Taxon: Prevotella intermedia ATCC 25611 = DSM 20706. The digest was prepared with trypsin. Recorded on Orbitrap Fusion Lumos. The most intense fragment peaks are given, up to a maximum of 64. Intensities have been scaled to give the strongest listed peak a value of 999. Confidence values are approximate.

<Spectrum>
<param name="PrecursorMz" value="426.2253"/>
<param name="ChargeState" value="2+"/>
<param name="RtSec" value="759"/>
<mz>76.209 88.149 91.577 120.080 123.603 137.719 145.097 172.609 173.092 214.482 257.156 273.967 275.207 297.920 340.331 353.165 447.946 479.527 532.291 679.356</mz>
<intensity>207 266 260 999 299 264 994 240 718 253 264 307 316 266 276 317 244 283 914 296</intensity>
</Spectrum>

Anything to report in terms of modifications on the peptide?
Yes. Modification(s): carbamidomethylation on C5.

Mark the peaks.
275.207 [y(2) +KK]; 532.291 [y(4) +PC(+57.02)]; 679.356 [y(5) +F]; 173.092 [b(2) +TA]; 145.097 [a(2)]; 120.080 [immonium F]

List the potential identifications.
TAFPC(+57.02)KK (prob. 95%)